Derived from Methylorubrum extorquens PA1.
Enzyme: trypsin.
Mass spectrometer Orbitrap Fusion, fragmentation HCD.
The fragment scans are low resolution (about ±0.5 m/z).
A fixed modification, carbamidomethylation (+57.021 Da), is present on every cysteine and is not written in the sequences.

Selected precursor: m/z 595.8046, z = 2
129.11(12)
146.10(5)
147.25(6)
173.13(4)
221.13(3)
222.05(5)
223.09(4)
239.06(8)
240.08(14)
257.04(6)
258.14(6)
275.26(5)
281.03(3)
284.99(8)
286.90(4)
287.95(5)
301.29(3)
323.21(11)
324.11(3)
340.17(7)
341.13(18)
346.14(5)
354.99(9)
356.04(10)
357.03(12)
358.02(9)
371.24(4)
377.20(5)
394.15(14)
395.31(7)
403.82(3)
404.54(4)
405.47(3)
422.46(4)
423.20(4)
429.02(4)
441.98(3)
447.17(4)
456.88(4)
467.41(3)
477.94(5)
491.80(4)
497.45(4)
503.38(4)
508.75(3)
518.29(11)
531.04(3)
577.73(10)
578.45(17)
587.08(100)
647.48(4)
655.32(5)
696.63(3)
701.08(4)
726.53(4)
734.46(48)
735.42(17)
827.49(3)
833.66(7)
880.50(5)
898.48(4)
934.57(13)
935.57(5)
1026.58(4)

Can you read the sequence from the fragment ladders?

Precursor: m/z 595.8046; charge: 2+; neutral mass: 1189.595 Da.

y series, C-terminal residue first, counted from water plus a proton (19.018):
y1 147.25: +128.23 = K/Q
y2 275.26: +128.01 = K/Q
y3 346.14: +70.88 = A
y5 518.29: +172.15 = maybe A + T, or D + G; order not shown
y6 647.48: +129.19 = E
y7 734.46: +86.98 = S
y9 934.57: +200.11 = maybe A + E, or L/I + S, or T + V; order not shown
Remainder from the last y ion to MH+: 256.03 = maybe K/Q + K/Q

That gives [gap 256.03][gap 200.11]SE[gap 172.15]A(K/Q)(K/Q); these steps do not settle the rest.

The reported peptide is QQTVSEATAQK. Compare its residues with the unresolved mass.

QQ weighs 256.117, for the gap of 256.03.
TV weighs 200.116, for the gap of 200.11.
AT weighs 172.085, for the gap of 172.15.
The peptide's calculated mass is 1189.594 Da.

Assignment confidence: high
Assignments: 147.25: y1, 275.26: y2, 346.14: y3, 518.29: y5, 647.48: y6, 734.46: y7, 934.57: y9, 129.11: y1-18, 258.14: y2-17, 239.06: b2-18, 240.08: b2-17, 340.17: b3-18, 341.13: b3-17, 655.32: b6-18, 726.53: b7-18, 827.49: b8-18, 898.48: b9-18, 1026.58: b10-18, 587.08: p-18^2+, 735.42: y7 iso1, 935.57: y9 iso1